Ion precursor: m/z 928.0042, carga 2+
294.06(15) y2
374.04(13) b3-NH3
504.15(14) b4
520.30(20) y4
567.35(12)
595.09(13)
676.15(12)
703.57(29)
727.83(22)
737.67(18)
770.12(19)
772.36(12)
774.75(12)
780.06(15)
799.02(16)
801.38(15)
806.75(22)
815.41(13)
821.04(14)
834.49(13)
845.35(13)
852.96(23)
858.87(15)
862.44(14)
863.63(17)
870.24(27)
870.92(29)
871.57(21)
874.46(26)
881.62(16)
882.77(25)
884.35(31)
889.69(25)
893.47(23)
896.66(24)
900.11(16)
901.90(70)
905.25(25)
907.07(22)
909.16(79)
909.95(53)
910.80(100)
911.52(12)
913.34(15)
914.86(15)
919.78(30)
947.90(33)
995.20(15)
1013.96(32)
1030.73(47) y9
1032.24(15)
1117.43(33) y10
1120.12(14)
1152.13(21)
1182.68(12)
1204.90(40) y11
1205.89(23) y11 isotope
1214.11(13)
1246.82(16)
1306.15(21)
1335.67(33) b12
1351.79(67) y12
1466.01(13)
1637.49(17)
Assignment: DFQLFSSPLGKDLLFK, probability 0.90
Mods: none; Elemental formula: C89H135N19O24; Calculated mass: 1853.9927 Da; Mass error: +0.6 ppm; Bond coverage: 6 of 15; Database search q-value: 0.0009; From protein: Serotransferrin (Tf, Q921I1); Protein positions: 300-315; Neutral mass: 1853.994 Da; Order not shown by the fragments: D1-L4, P8-D12, F15-K16

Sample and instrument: The sample was prepared from Mus musculus. The sample: run type: fraction series; material: bone marrow-derived macrophage conditioned medium; medium: serum-free medium; time: 24 hours culture; extract: SDS-PAGE gel slices, in-gel trypsin digest. Digestion enzyme: trypsin. Tandem mass spectra were obtained on LTQ Orbitrap. Fragments were measured at unit resolution, so match them within 0.5 m/z.